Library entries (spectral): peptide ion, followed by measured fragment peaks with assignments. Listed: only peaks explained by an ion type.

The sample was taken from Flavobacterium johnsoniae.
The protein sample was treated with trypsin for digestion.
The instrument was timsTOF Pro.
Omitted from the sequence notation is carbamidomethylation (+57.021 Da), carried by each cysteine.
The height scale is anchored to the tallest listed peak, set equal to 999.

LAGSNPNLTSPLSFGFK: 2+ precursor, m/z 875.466
259.102 12 internal GSN
330.141 17 internal AGSN
351.200 30 y3
415.229 28 a5
425.210 75 b5-H2O
443.224 39 b5
498.268 38 y4
540.274 13 b6
585.303 42 y5
637.299 25 b7-NH3
654.354 193 y12(2+)
711.376 41 y13(2+)
739.409 14 a8
767.404 61 b8
795.435 133 y7
866.953 62 precursor-NH3(2+)
882.468 128 y8
938.464 12 b10-NH3
983.522 84 y9
1165.607 13 b12
1307.697 100 y12
1548.776 42 y15-NH3
1749.910 999 precursor
How sure: near certain, 99%

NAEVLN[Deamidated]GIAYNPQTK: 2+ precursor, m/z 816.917
315.130 876 b3
414.198 994 b4
473.274 716 y4
487.265 74 y9-H2O(2+)
499.285 124 a5
510.264 198 b5-NH3
527.279 337 b5
587.313 350 y5
699.332 189 b7
750.382 256 y6
794.412 153 b8-H2O
812.422 125 b8
821.418 642 y7
883.452 222 b9
934.500 212 y8
991.509 99 y9
1106.537 903 y10
1201.613 105 y11-H2O
1219.638 999 y11
1318.712 290 y12
How sure: near certain, 99%

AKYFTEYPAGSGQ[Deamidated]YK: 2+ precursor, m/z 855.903
363.203 26 b3
496.247 10 y4
593.313 16 b5-H2O
611.319 16 b5
640.294 15 y6
808.390 97 y8
846.902 36 precursor-H2O(2+)
903.430 60 b7
971.443 36 y9
1201.532 27 y11
1348.592 15 y12
1710.809 999 precursor
How sure: very likely, 95%